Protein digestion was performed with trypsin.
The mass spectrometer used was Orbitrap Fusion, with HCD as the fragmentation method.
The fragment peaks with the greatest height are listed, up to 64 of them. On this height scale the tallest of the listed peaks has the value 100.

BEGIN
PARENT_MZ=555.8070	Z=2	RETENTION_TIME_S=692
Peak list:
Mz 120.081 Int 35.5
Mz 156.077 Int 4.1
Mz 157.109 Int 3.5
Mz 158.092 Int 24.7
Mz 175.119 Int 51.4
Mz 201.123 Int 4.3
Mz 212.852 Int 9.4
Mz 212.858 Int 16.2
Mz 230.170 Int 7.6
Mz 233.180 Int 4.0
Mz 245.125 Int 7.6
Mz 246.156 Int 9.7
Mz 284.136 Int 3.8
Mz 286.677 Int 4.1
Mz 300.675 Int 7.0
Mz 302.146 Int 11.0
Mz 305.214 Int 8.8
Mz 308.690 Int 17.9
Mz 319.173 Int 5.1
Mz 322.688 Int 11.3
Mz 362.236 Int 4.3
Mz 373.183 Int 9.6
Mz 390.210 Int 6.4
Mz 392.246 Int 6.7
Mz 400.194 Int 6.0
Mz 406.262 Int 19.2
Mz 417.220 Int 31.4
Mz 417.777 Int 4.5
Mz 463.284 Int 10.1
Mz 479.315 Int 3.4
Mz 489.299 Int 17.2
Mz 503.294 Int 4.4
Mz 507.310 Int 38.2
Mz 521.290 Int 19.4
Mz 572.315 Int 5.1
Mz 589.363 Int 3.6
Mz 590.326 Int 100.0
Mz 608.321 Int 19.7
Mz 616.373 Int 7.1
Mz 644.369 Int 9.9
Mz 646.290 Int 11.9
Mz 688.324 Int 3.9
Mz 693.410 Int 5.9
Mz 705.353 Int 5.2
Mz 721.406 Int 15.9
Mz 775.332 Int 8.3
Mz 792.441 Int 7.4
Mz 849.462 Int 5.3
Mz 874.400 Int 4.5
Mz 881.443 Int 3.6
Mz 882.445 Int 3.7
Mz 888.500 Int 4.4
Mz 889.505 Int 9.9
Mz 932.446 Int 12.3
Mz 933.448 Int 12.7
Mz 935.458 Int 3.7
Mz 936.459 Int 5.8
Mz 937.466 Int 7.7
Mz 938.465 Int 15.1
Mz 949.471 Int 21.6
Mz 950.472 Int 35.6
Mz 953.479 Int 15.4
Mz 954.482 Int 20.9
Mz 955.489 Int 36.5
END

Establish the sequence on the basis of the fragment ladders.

Precursor m/z = 555.8070, charge = 2+, neutral mass = 1109.599 Da.

In the y series, reading runs from the C-terminus and begins at water plus a proton (19.018):
y1 175.119: +156.101 = R
y3 319.173: +144.054 = possibly G + S
y4 390.210: +71.037 = A
y5 503.294: +113.084 = L/I
y6 590.326: +87.032 = S
y7 705.353: +115.027 = D
Last y ion to whole peptide (MH+): 405.25 = T with the terminal +304.21

b fragments, read from the N-terminus, starting with one proton (1.007):
b1 406.262: +405.255 = T with the terminal +304.21
b2 521.290: +115.028 = D
b3 608.321: +87.031 = S
b4 721.406: +113.085 = L/I
b5 792.441: +71.035 = A
b6 849.462: +57.021 = G
MH+ minus water minus the last b ion: 243.13 = possibly R + S

The complement of y 175.119 lies 87.03 from b 849.462: S

The spectrum is assigned to (tmtpro)-TDSLAGSR, calculated mass 1109.600 Da. Caveat: nothing in these steps tells L from I.

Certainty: 99%
Fragment matches:
y6 590.326
y1 175.119
y1-NH3 158.092
b3 608.321
b2 521.290
b1 406.262
b4 721.406
y3-NH3 302.146
y4-NH3 373.183
intact tag 305.214
y2-NH3 245.125
b5 792.441
y4 390.210
a4 693.410
b6 849.462
y7 705.353
y3 319.173
y6-H2O 572.315
y5 503.294
y7-NH3 688.324
y1-H2O 157.109
Likely interfering peptide: (tmtpro)-TTHFVEGGDAGNR [z=3] - y4 417.220, b2 507.310, b3 644.369, y7 646.290, y8 775.332, y9 874.400